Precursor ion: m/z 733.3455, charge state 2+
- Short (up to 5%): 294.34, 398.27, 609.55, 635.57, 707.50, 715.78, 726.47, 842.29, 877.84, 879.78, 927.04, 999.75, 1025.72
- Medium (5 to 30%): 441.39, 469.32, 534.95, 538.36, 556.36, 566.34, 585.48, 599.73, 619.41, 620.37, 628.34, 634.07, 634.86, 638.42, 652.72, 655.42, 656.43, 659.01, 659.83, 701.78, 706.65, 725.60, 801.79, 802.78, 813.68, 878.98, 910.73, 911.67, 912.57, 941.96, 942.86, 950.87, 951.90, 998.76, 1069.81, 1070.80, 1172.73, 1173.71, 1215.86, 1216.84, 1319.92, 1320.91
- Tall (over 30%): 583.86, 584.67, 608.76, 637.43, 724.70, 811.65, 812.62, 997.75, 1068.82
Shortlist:
- SYM(ox)ASVSPWFFK (99%)
Molecular formula: C71H96N14O18S | Bonds covered: 8 of 11 | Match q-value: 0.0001 | Precursor neutral mass: 1464.676 Da | Stretches of unproven order: S1-Y2, S7-W9
Ion assignments: 294.34 y2, 398.27 b3, 469.32 b4, 534.95 y9^2+, 538.36 b5-18, 556.36 b5, 608.76 y10^2+, 637.43 b6-18, 638.42 b6-18 isotope, 655.42 b6, 656.43 b6 isotope, 706.65 y5-18, 811.65 y6, 812.62 y6 isotope, 910.73 y7, 997.75 y8, 998.76 y8 isotope, 1025.72 b9, 1068.82 y9, 1069.81 y9 isotope, 1172.73 b10, 1215.86 y10, 1216.84 y10 isotope, 1319.92 b11

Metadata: Species: Selaginella moellendorffii. Conditions of this sample: run type: fraction series; material: green tissue; extract: native protein extract, size exclusion chromatography; fraction: SEC fraction 26. Proteolysis: trypsin. Spectra were acquired on Orbitrap Fusion Lumos. Low-resolution MS/MS; allow 0.5 m/z on fragment masses.